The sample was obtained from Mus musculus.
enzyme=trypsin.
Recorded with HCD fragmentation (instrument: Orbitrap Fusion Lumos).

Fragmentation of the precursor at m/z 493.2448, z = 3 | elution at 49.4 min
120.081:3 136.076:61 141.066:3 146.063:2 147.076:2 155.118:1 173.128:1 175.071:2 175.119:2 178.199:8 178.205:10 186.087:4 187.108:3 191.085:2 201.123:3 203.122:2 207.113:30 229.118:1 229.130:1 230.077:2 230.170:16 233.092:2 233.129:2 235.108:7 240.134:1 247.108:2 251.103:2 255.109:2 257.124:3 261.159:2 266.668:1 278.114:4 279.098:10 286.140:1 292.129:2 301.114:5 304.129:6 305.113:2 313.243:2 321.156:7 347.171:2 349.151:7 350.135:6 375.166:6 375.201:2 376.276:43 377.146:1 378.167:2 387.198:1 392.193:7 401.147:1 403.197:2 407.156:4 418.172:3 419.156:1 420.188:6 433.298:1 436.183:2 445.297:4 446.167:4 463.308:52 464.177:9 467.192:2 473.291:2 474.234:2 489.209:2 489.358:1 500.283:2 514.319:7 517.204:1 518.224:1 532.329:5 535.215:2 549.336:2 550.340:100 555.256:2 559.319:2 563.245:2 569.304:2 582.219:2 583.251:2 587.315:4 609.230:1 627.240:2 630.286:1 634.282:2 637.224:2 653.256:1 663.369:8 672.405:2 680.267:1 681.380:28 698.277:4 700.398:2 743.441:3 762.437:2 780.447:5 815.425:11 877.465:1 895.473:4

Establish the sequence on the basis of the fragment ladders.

Precursor m/z 493.2448, charge 3+, neutral mass 1476.713 Da.

y series | from C-terminus | start H2O + H+ (19.018):
y1 376.276: +357.258 = K(+229.16)
y2 463.308: +87.032 = S
y3 550.340: +87.032 = S
y4 681.380: +131.040 = M
y5 780.447: +99.067 = V
y6 895.473: +115.026 = D
MH+ - last y ion: 582.25 = a stretch of undetermined residues

b series from the N-terminal end, starting value H+ (1.007):
b2 235.108: +234.101 = a gap that may be A + Y, or F + S, or H + P (this step gives no order)
b3 292.129: +57.021 = G
b4 349.151: +57.022 = G
b5 420.188: +71.037 = A
b6 583.251: +163.063 = Y
b7 698.277: +115.026 = D

Result: [gap 234.101]GGAYDVMSSK(+229.16), incomplete where a mass is shown.

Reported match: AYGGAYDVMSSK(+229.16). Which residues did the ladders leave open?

AY accounts for the 234.101 gap (calc. 234.100).
The whole peptide comes to 1476.712 Da, against 1476.713 measured.

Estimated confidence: 0.99
Fragment ions: {"376.276": "y1", "463.308": "y2", "550.340": "y3", "681.380": "y4", "780.447": "y5", "895.473": "y6", "235.108": "b2", "292.129": "b3", "349.151": "b4", "420.188": "b5", "583.251": "b6", "698.277": "b7", "445.297": "y2-H2O", "532.329": "y3-H2O", "266.668": "y3-H2O^2+", "663.369": "y4-H2O", "762.437": "y5-H2O", "877.465": "y6-H2O", "680.267": "b7-H2O", "207.113": "a2", "321.156": "a4", "392.193": "a5", "555.256": "a6", "147.076": "int. SS-CO", "175.071": "int. SS", "186.087": "int. GGA", "251.103": "int. YD-CO", "278.114": "int. YGG", "279.098": "int. YD", "350.135": "int. AYD", "378.167": "int. YDV", "407.156": "int. GAYD", "136.076": "Imm-Y", "230.170": "intact tag"}